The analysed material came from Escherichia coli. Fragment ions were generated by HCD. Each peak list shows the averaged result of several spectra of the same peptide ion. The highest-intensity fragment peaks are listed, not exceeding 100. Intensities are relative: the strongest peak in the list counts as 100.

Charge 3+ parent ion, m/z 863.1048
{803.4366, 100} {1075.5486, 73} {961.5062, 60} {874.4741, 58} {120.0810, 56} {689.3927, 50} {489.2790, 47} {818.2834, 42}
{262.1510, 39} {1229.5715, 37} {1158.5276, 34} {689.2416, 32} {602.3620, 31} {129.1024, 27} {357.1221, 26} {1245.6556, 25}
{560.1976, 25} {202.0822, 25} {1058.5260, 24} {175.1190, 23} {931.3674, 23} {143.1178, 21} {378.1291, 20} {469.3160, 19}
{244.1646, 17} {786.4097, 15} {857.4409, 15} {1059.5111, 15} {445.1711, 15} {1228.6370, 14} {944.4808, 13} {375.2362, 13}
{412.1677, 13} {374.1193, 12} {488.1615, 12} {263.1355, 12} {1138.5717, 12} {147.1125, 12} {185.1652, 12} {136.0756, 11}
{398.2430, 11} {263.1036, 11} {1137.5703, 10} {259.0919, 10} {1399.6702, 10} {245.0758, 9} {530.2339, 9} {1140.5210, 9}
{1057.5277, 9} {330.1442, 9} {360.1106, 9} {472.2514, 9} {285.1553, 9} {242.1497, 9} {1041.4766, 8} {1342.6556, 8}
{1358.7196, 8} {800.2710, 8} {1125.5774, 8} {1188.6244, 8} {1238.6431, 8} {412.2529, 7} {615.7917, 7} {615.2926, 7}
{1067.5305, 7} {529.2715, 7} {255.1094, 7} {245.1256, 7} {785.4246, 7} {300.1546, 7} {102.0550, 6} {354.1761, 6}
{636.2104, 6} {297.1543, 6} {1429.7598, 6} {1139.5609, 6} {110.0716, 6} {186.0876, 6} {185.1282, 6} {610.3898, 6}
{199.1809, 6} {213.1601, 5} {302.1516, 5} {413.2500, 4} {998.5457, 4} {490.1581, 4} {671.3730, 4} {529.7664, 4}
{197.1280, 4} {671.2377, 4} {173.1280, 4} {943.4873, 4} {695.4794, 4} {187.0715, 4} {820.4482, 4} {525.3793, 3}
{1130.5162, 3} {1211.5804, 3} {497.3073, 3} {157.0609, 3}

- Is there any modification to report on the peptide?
  Yes, as follows: cyclisation to pyroglutamate on Q1.

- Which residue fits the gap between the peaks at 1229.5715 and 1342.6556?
  The observed gap, 113.0841, agrees with the residue mass of leucine or isoleucine (L/I), 113.0841.

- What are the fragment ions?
  * 175.1190 = y1 +R
* 262.1510 = y2 +S
* 375.2362 = y3 +I
* 489.2790 = y4 +N
* 602.3620 = y5 +I
* 689.3927 = y6 +S
* 803.4366 = y7 +N
* 874.4741 = y8 +A
* 961.5062 = y9 +S
* 1075.5486 = y10 +N
* 1188.6244 = y11 +L
* 1245.6556 = y12 +G
* 1429.7598 = y14 +AL
* 1238.6431 = y23^2+
* 330.1442 = b3 +Q[Gln->pyro-Glu]AF
* 445.1711 = b4 +D
* 560.1976 = b5 +D
* 689.2416 = b6 +E
* 818.2834 = b7 +E
* 931.3674 = b8 +L
* 530.2339 = b9^2+ +K
* 1158.5276 = b10 +V
* 1229.5715 = b11 +A
* 615.2926 = b11^2+
* 1342.6556 = b12 +L
* 1399.6702 = b13 +G
* 245.1256 = y2-17
* 472.2514 = y4-17
* 785.4246 = y7-18
* 786.4097 = y7-17
* 943.4873 = y9-18
* 944.4808 = y9-17
* 1057.5277 = y10-18
* 1058.5260 = y10-17
* 529.2715 = y10-18^2+
* 529.7664 = y10-17^2+
* 1228.6370 = y12-17
* 671.2377 = b6-18
* 800.2710 = b7-18
* 1140.5210 = b10-18
* 302.1516 = a3
* 185.1282 = int(AL)
* 186.0876 = int(AN)
* 202.0822 = int(NS)
* 242.1497 = int(ALG)
* 245.0758 = int(DE)
* 259.0919 = int(EE)
* 263.1036 = int(FD)
* 285.1553 = int(GLN)
* 374.1193 = int(DEE)
* 378.1291 = int(FDD)
* 398.2430 = int(LGLN)
* 102.0550 = imm. E
* 120.0810 = imm. F
* 615.7917 = b11^2+ M+1

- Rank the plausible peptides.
  Q[Gln->pyro-Glu]AFDDEELKVALGLNSANSINISR
Certainty: confident
Runners-up: none in contention

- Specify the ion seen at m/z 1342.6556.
  Ion b12 is the peak at m/z 1342.6556: the first 12 residues (QAFDDEELKVAL), charge 1+.

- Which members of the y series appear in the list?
  y1, y2, y3, y4, y5, y6, y7, y8, y9, y10, y11, y12, y14 and y23.

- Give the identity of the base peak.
  The peak at m/z 803.4366 comes from y7, that is, the last 7 residues (NSINISR), charge 1+.